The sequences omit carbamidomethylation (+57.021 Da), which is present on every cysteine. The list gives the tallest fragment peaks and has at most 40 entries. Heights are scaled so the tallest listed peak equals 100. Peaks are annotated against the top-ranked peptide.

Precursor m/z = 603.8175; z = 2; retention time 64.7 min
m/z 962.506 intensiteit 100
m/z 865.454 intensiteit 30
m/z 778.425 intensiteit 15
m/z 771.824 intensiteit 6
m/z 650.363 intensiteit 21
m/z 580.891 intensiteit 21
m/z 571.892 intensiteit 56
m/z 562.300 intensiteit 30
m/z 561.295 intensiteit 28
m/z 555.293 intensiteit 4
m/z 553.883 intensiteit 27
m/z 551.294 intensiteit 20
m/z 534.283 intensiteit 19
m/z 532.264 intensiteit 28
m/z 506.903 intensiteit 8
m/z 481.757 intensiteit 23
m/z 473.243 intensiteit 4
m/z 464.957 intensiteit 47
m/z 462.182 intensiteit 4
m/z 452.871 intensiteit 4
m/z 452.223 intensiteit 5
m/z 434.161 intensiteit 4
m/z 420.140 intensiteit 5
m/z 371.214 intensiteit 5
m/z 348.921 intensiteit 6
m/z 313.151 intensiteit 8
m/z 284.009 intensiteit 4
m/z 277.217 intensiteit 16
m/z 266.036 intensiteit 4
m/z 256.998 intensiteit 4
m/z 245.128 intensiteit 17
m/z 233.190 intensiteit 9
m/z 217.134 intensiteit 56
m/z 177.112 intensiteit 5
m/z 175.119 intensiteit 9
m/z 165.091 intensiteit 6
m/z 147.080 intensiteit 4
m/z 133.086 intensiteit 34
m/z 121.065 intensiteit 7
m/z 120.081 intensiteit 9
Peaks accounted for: 175.119 y1, 452.223 y3, 551.294 y4, 650.363 y5, 778.425 y6, 865.454 y7, 962.506 y8, 481.757 y8^2+, 555.293 y9^2+, 245.128 b2, 473.243 y8-NH3^2+, 217.134 a2, 313.151 internal-PSQ, 120.081 imm. F
Likeliest peptide: PFPSQVVYNR
Assignment confidence: almost certain, 99%
Modified residues: none
Precursor error: +0.9 ppm
Share of listed intensity explained: 45%
Cleavages seen: 8 of 9
Taxon: Homo sapiens
Neutral mass: 1205.620 Da

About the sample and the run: The sample was sourced from Homo sapiens. The technique used to fragment the peptides was HCD.